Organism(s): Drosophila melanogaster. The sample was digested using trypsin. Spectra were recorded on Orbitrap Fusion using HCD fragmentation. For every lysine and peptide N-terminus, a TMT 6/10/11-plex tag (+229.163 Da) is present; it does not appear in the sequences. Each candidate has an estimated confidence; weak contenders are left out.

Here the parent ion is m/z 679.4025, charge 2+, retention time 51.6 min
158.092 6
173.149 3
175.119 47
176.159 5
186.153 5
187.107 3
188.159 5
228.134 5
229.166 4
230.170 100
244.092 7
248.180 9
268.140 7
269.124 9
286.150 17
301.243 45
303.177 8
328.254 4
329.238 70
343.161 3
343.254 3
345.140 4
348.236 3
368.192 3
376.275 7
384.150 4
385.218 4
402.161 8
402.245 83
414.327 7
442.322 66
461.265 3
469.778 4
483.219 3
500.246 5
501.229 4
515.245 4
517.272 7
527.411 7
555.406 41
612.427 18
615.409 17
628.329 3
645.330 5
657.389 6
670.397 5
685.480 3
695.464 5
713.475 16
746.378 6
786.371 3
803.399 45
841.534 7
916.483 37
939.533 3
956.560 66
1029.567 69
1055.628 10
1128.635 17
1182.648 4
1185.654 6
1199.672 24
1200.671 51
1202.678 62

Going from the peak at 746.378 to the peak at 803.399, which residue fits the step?
A difference of 57.021 is observed; it matches glycine (G), residue mass 57.021.

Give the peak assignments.
230.17: intact tag, 402.25: y3, 329.24: b1, 1029.57: y9, 442.32: b2, 956.56: b7, 175.12: y1, 803.40: y7, 301.24: a1, 555.41: b3, 916.48: y8, 612.43: b4, 286.15: y2-17, 713.48: b5, 1055.63: b8, 303.18: y2, 402.16: int GTQD, 414.33: a2, 244.09: int QD, 841.53: b6, 517.27: y4, 527.41: a3, 746.38: y6, 158.09: y1-17, 500.25: y4-17, 228.13: int VQ, 645.33: y5, 670.40: parent-18(2+), 695.46: b5-18, 385.22: y3-17, 345.14: int TQD, 685.48: a5, 786.37: y7-17, 343.16: int QDV, 939.53: b7-17

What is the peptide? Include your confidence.
* VLIGTQDVQR (confidence 0.99)

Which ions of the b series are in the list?
b1, b2, b3, b4, b5, b6, b7 and b8.

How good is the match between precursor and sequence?
The error is -1.7 ppm relative to the theoretical m/z of 679.4037.

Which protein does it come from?
Protein purity of essence (poe, Q9VLT5), residues 2507 to 2516.